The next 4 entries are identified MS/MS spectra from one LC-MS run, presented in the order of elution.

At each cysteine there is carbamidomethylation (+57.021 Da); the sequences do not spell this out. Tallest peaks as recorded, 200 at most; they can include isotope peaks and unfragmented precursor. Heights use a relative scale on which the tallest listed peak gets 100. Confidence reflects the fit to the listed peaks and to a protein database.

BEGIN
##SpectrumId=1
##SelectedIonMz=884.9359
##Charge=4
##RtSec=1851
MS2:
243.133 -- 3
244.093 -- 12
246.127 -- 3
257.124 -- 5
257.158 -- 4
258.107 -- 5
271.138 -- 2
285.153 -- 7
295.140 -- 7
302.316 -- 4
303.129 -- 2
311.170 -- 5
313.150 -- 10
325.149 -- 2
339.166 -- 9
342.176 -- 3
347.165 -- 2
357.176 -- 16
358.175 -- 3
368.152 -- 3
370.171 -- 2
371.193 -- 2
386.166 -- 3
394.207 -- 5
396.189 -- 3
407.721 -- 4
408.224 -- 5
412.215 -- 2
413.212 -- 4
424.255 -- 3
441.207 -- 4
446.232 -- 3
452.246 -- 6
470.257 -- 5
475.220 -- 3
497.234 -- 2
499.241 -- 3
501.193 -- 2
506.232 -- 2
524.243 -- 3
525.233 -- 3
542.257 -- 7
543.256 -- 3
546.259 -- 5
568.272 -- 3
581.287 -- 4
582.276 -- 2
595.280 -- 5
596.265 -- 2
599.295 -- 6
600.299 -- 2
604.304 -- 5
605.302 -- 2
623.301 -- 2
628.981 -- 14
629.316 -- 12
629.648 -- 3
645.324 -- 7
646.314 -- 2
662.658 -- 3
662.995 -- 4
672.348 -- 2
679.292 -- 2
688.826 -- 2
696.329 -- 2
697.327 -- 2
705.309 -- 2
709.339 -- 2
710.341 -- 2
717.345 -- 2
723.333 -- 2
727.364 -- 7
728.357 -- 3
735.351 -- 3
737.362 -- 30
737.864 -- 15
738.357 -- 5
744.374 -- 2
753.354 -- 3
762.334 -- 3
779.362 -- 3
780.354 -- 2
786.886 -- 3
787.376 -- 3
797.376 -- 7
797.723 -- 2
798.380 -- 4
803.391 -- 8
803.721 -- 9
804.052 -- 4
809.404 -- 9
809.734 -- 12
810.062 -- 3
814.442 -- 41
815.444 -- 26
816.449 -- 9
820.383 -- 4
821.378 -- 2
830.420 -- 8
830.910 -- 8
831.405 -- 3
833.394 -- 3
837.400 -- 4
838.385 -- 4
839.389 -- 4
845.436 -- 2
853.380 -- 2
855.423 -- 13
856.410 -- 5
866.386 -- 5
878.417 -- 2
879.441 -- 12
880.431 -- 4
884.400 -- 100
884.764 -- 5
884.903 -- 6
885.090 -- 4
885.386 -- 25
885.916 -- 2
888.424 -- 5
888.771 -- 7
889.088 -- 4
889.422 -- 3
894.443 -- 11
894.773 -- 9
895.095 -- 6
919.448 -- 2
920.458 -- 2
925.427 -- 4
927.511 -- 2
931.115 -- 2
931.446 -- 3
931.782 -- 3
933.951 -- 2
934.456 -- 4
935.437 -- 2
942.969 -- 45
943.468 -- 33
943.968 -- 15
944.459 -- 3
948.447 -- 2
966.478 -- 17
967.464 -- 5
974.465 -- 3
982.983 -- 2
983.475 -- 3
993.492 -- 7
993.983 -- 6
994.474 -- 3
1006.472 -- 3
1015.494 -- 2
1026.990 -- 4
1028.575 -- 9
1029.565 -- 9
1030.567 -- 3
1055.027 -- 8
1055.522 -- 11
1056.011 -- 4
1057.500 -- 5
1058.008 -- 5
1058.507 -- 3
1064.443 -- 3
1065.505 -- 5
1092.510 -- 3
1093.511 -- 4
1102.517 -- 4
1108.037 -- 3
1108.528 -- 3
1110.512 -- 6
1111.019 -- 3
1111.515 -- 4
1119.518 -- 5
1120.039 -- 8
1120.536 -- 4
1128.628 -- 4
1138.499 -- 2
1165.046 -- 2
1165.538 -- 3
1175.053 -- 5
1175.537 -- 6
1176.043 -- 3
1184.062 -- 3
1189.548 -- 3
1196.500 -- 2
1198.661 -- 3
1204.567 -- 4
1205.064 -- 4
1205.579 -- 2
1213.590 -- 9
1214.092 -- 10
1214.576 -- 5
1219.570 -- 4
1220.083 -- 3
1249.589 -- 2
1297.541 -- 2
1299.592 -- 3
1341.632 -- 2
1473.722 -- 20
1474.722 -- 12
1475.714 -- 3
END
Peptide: ENILEQQPSAPNTGATPQSVPSSHVSPHVAQGDR at M+1
Match confidence: 0.98
Runners-up: none found
Elemental formula: C148H235N47O54
Monoisotopic mass: 3534.7088 Da
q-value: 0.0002
Neutral mass: 3535.714 Da (M+1 peak)
Assignments: internal-LE 243.133 | b2 244.093 | internal-QQ 257.124 | internal-EQ 258.107 | internal-QPS-H2O 295.140 | internal-QPS 313.150 | b3-H2O 339.166 | y3 347.165 | b3 357.176 | internal-SAPN 370.171 | internal-LEQ 371.193 | internal-EQQ 386.166 | internal-PQSV 412.215 | internal-QQPS 441.207 | b4-H2O 452.246 | b4 470.257 | y4 475.220 | internal-PNTGAT 542.257 | internal-PNTGAT isotope 543.256 | y5 546.259 | internal-PSAPNT 568.272 | b5-H2O 581.287 | b5-NH3 582.276 | internal-PSSHVS 595.280 | b5 599.295 | b5 isotope 600.299 | y18³⁺ 628.981 | y18³⁺ isotope 629.316 | y18³⁺ 2nd isotope 629.648 | y6 645.324 | y19³⁺ 662.658 | y19³⁺ isotope 662.995 | y13²⁺ 688.826 | b6-H2O 709.339 | b6-NH3 710.341 | b6 727.364 | y14-H2O²⁺ 728.357 | y14²⁺ 737.362 | y14²⁺ isotope 737.864 | y15²⁺ 786.886 | y24³⁺ 809.404 | y24³⁺ isotope 809.734 | y24³⁺ 2nd isotope 810.062 | y16²⁺ 830.420 | b7-H2O 837.400 | b7-NH3 838.385 | b7-NH3 isotope 839.389 | b7 855.423 | y8 879.441 | precursor-NH3⁴⁺ 880.431 | y17²⁺ 894.443 | y18-H2O²⁺ 933.951 | b8-H2O 934.456 | b8-NH3 935.437 | y18²⁺ 942.969 | y18²⁺ isotope 943.468 | y18²⁺ 2nd isotope 943.968 | y9-H2O 948.447 | y9 966.478 | y19²⁺ 993.492 | b10-H2O 1092.510 | b10-NH3 1093.511 | y22²⁺ 1108.037 | y23²⁺ 1165.046 | y23²⁺ isotope 1165.538 | y24-H2O²⁺ 1204.567 | y24-H2O²⁺ isotope 1205.064 | y24²⁺ 1213.590 | y24²⁺ isotope 1214.092 | y14 1473.722 | y14 isotope 1474.722 | y14 2nd isotope 1475.714

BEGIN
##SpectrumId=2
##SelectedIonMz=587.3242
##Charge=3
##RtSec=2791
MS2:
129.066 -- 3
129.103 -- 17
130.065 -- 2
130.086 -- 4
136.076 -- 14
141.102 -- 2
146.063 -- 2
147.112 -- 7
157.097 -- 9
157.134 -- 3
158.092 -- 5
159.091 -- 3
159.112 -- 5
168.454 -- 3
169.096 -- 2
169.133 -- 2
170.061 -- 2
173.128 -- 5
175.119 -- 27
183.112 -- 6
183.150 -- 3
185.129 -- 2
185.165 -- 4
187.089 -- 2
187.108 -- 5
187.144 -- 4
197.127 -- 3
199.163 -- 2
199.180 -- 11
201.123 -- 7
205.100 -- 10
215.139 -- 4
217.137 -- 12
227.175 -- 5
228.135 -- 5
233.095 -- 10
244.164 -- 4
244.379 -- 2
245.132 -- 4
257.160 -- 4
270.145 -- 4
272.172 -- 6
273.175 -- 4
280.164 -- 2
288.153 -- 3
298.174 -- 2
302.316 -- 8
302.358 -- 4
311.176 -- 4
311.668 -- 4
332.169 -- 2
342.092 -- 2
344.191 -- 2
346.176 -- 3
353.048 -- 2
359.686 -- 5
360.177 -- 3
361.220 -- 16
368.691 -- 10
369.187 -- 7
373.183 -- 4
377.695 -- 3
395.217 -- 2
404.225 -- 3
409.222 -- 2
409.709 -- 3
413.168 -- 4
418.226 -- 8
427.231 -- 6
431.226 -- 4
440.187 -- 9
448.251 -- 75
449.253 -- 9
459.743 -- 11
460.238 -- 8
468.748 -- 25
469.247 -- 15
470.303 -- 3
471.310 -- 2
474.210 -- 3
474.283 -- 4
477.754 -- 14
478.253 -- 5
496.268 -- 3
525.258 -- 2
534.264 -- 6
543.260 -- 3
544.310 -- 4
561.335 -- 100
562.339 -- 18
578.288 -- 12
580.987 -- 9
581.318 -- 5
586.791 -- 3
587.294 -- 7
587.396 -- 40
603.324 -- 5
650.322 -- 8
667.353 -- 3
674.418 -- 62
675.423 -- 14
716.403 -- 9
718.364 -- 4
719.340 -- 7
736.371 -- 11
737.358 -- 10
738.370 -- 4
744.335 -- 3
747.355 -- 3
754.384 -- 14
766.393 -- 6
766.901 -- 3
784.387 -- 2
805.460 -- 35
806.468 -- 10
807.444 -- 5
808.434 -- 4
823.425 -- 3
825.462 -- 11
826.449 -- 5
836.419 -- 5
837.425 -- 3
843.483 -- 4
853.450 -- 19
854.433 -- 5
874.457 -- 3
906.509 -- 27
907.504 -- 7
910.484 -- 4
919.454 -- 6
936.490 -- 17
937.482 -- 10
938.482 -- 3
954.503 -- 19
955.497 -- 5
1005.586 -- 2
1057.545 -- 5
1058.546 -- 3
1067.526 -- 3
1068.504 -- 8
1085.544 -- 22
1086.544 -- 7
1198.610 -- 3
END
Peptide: QGDRPISVTMILSSVR at M+1
Match confidence: 0.99
Runners-up: none found
Elemental formula: C74H131N23O24S
Monoisotopic mass: 1757.9458 Da
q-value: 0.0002
Neutral mass: 1758.951 Da (M+1 peak)
Assignments: a2 158.092 | internal-SV-CO 159.112 | internal-SV-H2O 169.096 | internal-IS-CO 173.128 | y1 175.119 | internal-IS-H2O 183.112 | internal-SV 187.108 | internal-IL-CO 199.180 | internal-IS 201.123 | internal-TM-CO 205.100 | internal-MI-CO 217.137 | internal-IL 227.175 | internal-TM 233.095 | internal-MI 245.132 | y2-NH3 257.160 | internal-SVT-H2O 270.145 | internal-PIS-H2O 280.164 | internal-SVT 288.153 | internal-PIS 298.174 | y3-NH3 344.191 | y3 361.220 | b7-H2O²⁺ 368.691 | b7-NH3²⁺ 369.187 | b7²⁺ 377.695 | b8-H2O²⁺ 418.226 | b8²⁺ 427.231 | y4-NH3 431.226 | b4-NH3 440.187 | y4 448.251 | y4 isotope 449.253 | b9-H2O²⁺ 468.748 | b9-H2O²⁺ isotope 469.247 | b9²⁺ 477.754 | b9²⁺ isotope 478.253 | b10-H2O²⁺ 534.264 | y5-NH3 544.310 | y5 561.335 | y5 isotope 562.339 | precursor-H2O³⁺ 580.987 | precursor-H2O³⁺ isotope 581.318 | b6-NH3 650.322 | b6 667.353 | y6 674.418 | y6 isotope 675.423 | b7-H2O 736.371 | b7-NH3 737.358 | b7 754.384 | y7 805.460 | y7 isotope 806.468 | y15-NH3²⁺ 807.444 | a8 825.462 | b8-NH3 836.419 | b8-NH3 isotope 837.425 | b8 853.450 | y8 906.509 | b9-H2O 936.490 | b9 954.503 | y9 1005.586 | a10 1057.545 | a10 isotope 1058.546 | b10-H2O 1067.526 | b10-NH3 1068.504 | b10 1085.544 | b10 isotope 1086.544

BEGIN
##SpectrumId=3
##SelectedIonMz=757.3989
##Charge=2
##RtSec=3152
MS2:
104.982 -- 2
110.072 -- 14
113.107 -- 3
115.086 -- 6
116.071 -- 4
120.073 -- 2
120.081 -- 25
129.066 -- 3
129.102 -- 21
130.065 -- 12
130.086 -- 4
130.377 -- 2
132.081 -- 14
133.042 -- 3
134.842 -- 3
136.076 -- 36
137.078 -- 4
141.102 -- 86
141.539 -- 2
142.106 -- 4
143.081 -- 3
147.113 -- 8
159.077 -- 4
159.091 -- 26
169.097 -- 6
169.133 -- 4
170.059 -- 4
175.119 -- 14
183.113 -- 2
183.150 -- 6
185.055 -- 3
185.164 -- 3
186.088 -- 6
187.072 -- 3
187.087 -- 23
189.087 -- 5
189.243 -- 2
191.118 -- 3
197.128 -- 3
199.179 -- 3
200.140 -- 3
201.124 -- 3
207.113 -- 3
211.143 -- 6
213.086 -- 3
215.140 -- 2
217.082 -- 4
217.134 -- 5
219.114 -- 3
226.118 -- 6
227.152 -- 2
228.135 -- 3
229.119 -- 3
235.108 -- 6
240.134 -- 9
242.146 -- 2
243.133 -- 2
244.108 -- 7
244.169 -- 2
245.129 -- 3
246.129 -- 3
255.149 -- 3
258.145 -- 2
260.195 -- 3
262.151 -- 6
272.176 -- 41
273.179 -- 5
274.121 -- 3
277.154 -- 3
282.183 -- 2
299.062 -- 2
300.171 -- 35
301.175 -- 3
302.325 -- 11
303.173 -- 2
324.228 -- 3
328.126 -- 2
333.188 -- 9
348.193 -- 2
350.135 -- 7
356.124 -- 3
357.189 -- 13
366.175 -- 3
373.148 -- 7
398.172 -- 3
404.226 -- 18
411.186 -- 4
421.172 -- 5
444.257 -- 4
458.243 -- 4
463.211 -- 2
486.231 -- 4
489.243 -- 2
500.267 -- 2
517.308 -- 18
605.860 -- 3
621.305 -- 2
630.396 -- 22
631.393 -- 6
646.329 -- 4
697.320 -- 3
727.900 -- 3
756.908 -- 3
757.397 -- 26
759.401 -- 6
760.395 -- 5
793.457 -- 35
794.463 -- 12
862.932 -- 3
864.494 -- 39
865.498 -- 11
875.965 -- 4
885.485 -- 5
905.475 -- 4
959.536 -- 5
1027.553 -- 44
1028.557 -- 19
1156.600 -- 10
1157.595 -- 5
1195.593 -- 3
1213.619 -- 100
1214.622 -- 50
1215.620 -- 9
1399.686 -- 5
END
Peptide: LWGEYAYLLAASR at M+1
Match confidence: 0.99
Runners-up: none found
Elemental formula: C72H105N17O19
Monoisotopic mass: 1511.7773 Da
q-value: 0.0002
Neutral mass: 1512.783 Da (M+1 peak)
Assignments: internal-AA-CO 115.086 | Y immonium 136.076 | Y immonium isotope 137.078 | internal-AA 143.081 | internal-AS 159.077 | W immonium 159.091 | y1 175.119 | internal-GE 187.072 | internal-YA-CO 207.113 | internal-YA 235.108 | internal-WG 244.108 | y2 262.151 | a2 272.176 | a2 isotope 273.179 | internal-YL 277.154 | b2 300.171 | b2 isotope 301.175 | y3 333.188 | internal-AYL 348.193 | internal-GEY 350.135 | b3 357.189 | internal-WGE 373.148 | internal-YAY 398.172 | y4 404.226 | internal-GEYA 421.172 | a4 458.243 | b4 486.231 | y5 517.308 | y6 630.396 | y7 793.457 | y7 isotope 794.463 | y8 864.494 | y8 isotope 865.498 | y9 1027.553 | y9 isotope 1028.557 | y10 1156.600 | y10 isotope 1157.595 | y11 1213.619 | y11 isotope 1214.622 | y11 2nd isotope 1215.620 | y12 1399.686

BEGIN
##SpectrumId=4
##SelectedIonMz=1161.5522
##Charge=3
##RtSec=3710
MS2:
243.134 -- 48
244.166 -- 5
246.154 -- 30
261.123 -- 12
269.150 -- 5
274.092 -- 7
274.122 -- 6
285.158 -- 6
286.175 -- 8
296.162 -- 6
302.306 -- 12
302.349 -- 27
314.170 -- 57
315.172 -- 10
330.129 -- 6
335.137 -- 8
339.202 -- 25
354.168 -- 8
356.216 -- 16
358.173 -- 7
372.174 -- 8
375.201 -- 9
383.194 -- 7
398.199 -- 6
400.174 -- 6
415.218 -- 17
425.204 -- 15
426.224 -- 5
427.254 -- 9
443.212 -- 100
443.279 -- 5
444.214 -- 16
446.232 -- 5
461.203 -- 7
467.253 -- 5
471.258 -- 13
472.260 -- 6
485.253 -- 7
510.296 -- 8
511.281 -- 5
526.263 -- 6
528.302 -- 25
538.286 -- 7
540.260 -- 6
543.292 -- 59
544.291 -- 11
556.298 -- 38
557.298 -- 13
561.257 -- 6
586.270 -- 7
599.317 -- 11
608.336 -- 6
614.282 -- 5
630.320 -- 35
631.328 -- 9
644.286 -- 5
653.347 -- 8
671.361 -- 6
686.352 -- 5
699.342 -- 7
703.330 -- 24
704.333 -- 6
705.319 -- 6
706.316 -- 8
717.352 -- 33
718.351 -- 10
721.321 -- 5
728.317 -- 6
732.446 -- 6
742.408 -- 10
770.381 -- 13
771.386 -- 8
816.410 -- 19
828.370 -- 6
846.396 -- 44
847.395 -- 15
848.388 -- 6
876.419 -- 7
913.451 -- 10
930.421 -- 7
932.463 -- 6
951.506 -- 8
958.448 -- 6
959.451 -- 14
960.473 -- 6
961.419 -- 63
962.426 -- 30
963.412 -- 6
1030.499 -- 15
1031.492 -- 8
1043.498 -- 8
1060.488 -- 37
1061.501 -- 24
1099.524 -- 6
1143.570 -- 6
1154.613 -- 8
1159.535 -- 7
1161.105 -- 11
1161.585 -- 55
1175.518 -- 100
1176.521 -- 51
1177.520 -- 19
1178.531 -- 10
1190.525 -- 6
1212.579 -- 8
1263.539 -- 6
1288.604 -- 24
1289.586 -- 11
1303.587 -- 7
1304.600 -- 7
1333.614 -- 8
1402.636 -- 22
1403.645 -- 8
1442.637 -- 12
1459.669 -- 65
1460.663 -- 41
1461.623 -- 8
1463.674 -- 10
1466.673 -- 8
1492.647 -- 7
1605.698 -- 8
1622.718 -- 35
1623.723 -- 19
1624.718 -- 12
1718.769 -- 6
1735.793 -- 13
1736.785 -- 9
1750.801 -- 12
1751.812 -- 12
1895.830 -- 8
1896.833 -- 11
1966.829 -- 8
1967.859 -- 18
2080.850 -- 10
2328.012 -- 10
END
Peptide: AELEIPYPIQSCIACLYGNIDVDESSPAEAR at M+2
Match confidence: 0.98
Runners-up: none found
Elemental formula: C150H234N38O53S2
Monoisotopic mass: 3479.6225 Da
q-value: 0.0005
Neutral mass: 3481.635 Da (M+2 peak)
Assignments: internal-EL 243.134 | y2 246.154 | internal-PY 261.123 | internal-CI 274.122 | a3 286.175 | b3-H2O 296.162 | b3 314.170 | b3 isotope 315.172 | internal-DVD 330.129 | internal-YGN 335.137 | internal-PIQ 339.202 | internal-ELE-H2O 354.168 | internal-LEI 356.216 | y3-NH3 358.173 | internal-ELE 372.174 | y3 375.201 | a4 415.218 | b4-H2O 425.204 | b4 443.212 | b4 isotope 444.214 | y4 446.232 | internal-IPYP 471.258 | internal-IPYP isotope 472.260 | y5-NH3 526.263 | a5 528.302 | b5-H2O 538.286 | y5 543.292 | y5 isotope 544.291 | b5 556.298 | b5 isotope 557.298 | internal-PYPIQ 599.317 | y6 630.320 | y6 isotope 631.328 | b6 653.347 | internal-PYPIQS 686.352 | y7-H2O 699.342 | y7 717.352 | y7 isotope 718.351 | y14-H2O²⁺ 721.321 | b7 816.410 | y8-H2O 828.370 | y8 846.396 | y8 isotope 847.395 | b8 913.451 | y9 961.419 | y9 isotope 962.426 | y10 1060.488 | y10 isotope 1061.501 | b10 1154.613 | y11 1175.518 | y11 isotope 1176.521 | y11 2nd isotope 1177.520 | y11 3rd isotope 1178.531 | y12 1288.604 | y13 1402.636 | y13 isotope 1403.645 | y14-NH3 1442.637 | y14 1459.669 | y14 isotope 1460.663 | y15-NH3 1605.698 | y15 1622.718 | y15 isotope 1623.723 | y15 2nd isotope 1624.718 | y16-NH3 1718.769 | y16 1735.793 | y16 isotope 1736.785 | y17 1895.830 | y17 isotope 1896.833

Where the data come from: Sample from Giardia duodenalis assemblage B. Proteins were digested with trypsin. Acquired on Q Exactive HF with HCD.